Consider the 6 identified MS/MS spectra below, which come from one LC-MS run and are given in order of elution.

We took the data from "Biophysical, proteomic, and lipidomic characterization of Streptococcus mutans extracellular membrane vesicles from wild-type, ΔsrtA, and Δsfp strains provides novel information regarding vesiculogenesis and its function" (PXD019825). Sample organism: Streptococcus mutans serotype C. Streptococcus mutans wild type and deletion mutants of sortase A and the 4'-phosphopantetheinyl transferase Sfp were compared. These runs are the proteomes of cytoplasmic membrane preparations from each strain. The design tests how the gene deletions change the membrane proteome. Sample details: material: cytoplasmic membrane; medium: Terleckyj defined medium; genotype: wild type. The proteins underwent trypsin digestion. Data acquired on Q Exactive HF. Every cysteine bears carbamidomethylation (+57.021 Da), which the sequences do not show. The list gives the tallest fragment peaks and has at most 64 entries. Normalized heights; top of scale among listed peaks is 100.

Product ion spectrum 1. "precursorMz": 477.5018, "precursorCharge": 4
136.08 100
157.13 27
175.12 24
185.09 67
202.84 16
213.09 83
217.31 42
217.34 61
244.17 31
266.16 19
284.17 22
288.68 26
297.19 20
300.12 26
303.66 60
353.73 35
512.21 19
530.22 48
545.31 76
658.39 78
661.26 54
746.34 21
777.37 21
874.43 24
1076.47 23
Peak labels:
- y2 +HK, 284.17
- y6, 777.37
- y7 +P, 874.43
- y9 +DS, 1076.47
- b2 +HK, 266.16
- int. PDS, 300.12
- immonium Y, 136.08
Sequences that fit: {"HKLELLPDSPGCYIHK": "probable, 90%"}
Error: +0.5 ppm; From protein: UvrABC system protein C (uvrC, Q8CWX4)

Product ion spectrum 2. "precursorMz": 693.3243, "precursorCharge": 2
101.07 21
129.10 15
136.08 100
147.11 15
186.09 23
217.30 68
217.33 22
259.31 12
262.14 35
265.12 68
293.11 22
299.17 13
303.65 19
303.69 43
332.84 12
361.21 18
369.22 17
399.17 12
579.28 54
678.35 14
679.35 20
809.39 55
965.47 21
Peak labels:
- y1 +K, 147.11
- y2 +D, 262.14
- y3 +V, 361.21
- y5 +SM, 579.28
- y6 +V, 678.35
- y7 +M, 809.39
- y9 +GV, 965.47
- b2 +YE, 293.11
- y1-H2O, 129.10
- a2, 265.12
- int. QG, 186.09
- immonium Q, 101.07
- immonium Y, 136.08
Sequences that fit: {"YEQGVMVSMVDK": "confident, 99%"}
Error: -1.9 ppm; From protein: Sua5/YciO/YrdC/YwlC family protein (IGS65_001690, A0AAX1K366)

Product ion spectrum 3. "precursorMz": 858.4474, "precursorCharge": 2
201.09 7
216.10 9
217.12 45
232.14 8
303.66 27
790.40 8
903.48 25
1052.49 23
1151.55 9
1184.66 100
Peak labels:
- y2 +GR, 232.14
- y8, 790.40
- y9 +I, 903.48
- y12 +PAI, 1184.66
- int. SQ, 216.10
Sequences that fit: {"TSSQQPAIIVLSGSDGR": "probable, 90%"}
Error: -2.8 ppm; From protein: Acyl-CoA thioesterase/BAAT N-terminal domain-containing protein (IGS65_004830, A0AAX1K623)

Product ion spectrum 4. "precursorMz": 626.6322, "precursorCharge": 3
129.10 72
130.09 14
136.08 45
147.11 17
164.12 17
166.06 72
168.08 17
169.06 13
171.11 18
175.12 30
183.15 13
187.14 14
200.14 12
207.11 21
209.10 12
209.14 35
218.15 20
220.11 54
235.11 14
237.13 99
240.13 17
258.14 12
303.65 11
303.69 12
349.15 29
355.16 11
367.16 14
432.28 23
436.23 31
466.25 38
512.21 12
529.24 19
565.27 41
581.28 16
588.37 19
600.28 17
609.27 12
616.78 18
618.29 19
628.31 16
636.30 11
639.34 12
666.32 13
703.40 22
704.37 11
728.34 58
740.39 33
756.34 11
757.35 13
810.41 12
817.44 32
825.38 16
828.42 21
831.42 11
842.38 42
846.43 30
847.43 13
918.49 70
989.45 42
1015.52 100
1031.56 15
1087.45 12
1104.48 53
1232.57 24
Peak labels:
- y1 +R, 175.12
- y3 +NF, 436.23
- y4 +E, 565.27
- y5 +Y, 728.34
- y6 +N, 842.38
- y7 +F, 989.45
- y8 +D, 1104.48
- y9 +K, 1232.57
- y9^2+, 616.78
- y10^2+ +V, 666.32
- y8-NH3, 1087.45
- b2-H2O, 168.08
- b2-NH3, 169.06
- b4-NH3, 367.16
- b5-H2O, 529.24
- b6-H2O, 628.31
- immonium Y, 136.08
Sequences that fit: {"QGPTYVKDFNYENFR": "confident, 99%"}
Error: +0.2 ppm; From protein: DAK2 domain-containing protein (IGS65_006665, A0AAX1K0X4)

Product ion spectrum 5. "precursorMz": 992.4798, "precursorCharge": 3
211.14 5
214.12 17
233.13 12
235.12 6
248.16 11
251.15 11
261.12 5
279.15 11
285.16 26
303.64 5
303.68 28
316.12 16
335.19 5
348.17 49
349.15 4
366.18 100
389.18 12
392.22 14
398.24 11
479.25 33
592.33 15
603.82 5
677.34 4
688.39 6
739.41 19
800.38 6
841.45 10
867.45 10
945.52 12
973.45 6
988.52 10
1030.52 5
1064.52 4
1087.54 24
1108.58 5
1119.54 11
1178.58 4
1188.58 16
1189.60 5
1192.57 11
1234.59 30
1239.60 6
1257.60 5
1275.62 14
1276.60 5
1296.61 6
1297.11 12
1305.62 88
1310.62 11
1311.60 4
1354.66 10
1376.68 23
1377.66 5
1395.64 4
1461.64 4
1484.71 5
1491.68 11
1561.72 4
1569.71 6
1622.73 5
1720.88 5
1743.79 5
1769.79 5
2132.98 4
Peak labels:
- y2 +TK, 248.16
- y3 +S, 335.19
- y4 +G, 392.22
- y5 +S, 479.25
- y6 +L, 592.33
- y7 +F, 739.41
- y8 +Q, 867.45
- y9 +Y, 1030.52
- y10 +G, 1087.54
- y11 +T, 1188.58
- y12 +S, 1275.62
- y13 +T, 1376.68
- y14 +D, 1491.68
- y15 +M, 1622.73
- y16 +F, 1769.79
- y23^2+, 1305.62
- b3 +DIH, 366.18
- b10^2+, 603.82
- b11^2+ +F, 677.34
- b12 +M, 1484.71
- b13^2+ +D, 800.38
- b17^2+, 973.45
- b20^2+ +YQF, 1192.57
- y12-H2O, 1257.60
- y23-H2O^2+, 1296.61
- y23-NH3^2+, 1297.11
- b3-H2O, 348.17
- b10-NH3, 1189.60
- int. HP, 235.12
- int. IH, 251.15
- int. GYQ, 349.15
Sequences that fit: {"DIHPEYRPVVFMDTSTGYQFLSGSTK": "confident, 99%"}
Error: +0.2 ppm; From protein: Large ribosomal subunit protein bL31B (rpmE2, Q8DTN5)
Probable co-eluting peptide: AEDVSQDMYGSIDLVVDK [z=2] - b3 316.12, y6 688.39, y9 945.52, y12 1354.66

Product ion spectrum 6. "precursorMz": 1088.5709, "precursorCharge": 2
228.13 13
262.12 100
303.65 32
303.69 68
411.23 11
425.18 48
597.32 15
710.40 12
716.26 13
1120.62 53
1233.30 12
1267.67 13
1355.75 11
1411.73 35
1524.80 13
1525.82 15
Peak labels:
- y5, 597.32
- y6 +I, 710.40
- y10, 1120.62
- y11 +F, 1267.67
- y13 +GS, 1411.73
- y14 +L, 1524.80
- b2 +FN, 262.12
- b3 +Y, 425.18
- int. VQ, 228.13
- y14 M+1, 1525.82
Sequences that fit: {"FNYVQLGSFPELAISLYSK": "probable, 90%"}
Error: +0.9 ppm; From protein: Transporter substrate-binding domain-containing protein (IGS65_001110, A0AAX1K2U7)